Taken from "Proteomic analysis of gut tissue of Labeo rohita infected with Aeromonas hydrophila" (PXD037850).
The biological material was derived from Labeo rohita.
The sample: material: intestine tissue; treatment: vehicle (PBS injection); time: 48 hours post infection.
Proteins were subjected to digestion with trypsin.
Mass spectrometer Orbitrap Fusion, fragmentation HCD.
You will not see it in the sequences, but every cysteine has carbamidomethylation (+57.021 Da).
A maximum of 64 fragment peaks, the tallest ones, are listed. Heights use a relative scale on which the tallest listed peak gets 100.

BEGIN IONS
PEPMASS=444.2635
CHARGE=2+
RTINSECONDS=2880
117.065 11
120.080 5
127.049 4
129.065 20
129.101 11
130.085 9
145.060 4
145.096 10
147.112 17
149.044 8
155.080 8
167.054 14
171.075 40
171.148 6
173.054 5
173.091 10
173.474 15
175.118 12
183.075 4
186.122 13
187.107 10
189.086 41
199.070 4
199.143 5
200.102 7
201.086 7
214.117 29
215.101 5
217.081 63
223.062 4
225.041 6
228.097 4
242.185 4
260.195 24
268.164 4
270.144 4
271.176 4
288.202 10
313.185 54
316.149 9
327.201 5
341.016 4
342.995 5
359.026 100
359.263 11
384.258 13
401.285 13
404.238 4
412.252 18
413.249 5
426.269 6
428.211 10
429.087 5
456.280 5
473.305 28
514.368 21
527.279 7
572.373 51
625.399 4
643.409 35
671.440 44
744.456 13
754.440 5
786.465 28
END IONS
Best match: TDVVNVLK
Probability correct: 99%
Other contenders: none
Mods: none; Molecular formula: C39H70N10O13; Calculated monoisotopic mass: 886.5124 Da; Precursor mass error: +0.1 ppm; Matched intensity: 46%; Cleavages seen: 7 of 7; Observed mass: 886.512 Da; Residues the ladder does not order: none
Peak assignments: 147.112: y1+ | 260.195: y2+ | 359.263: y3+ | 473.305: y4+ | 572.373: y5+ | 671.440: y6+ | 786.465: y7+ | 217.081: b2+ | 316.149: b3+ | 129.101: y1-H2O+ | 130.085: y1-NH3+ | 242.185: y2-H2O+ | 456.280: y4-NH3+ | 199.070: b2-H2O+ | 189.086: a2+ | 313.185: internal VVN | 327.201: internal NVL | 412.252: internal VVNV | 426.269: internal VNVL | 428.211: internal DVVN